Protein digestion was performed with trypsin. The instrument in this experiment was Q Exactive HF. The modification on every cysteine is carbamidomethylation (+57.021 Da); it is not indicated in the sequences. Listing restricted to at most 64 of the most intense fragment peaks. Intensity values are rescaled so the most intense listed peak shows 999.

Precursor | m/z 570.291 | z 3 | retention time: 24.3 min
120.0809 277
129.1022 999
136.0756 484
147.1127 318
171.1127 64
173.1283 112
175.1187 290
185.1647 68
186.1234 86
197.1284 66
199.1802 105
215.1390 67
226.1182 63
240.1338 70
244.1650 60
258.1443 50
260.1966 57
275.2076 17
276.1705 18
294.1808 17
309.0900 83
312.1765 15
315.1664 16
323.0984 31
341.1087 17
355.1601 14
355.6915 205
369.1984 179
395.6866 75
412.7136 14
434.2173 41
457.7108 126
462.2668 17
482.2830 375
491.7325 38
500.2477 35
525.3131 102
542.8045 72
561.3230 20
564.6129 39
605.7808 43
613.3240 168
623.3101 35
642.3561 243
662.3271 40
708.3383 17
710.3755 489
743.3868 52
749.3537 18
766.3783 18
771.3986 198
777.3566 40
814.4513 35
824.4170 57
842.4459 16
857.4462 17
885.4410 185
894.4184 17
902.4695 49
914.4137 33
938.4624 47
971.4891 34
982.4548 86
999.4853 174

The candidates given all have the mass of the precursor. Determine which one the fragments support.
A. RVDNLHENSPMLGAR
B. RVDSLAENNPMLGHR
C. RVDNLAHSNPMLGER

RVDSLAENNPMLGHR, labeled B.

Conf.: 99%
Peaks accounted for:
- y6, 710.3755
- y4, 482.2830
- y1, 175.1187
- b2-NH3++, 120.0809
- b6, 642.3561
- y6++, 355.6915
- b7, 771.3986
- b8, 885.4410
- y3, 369.1984
- b9, 999.4853
- y5, 613.3240
- b9-NH3, 982.4548
- internal LG, 171.1127
- y7, 824.4170
- y8, 938.4624
- b11-NH3++, 605.7808
- b8-H2O++, 434.2173
- b12-NH3++, 662.3271
- p-NH3+++, 564.6129
- b9-NH3++, 491.7325
- b9++, 500.2477
- a9, 971.4891
- a8, 857.4462
- y2, 312.1765
- y7++, 412.7136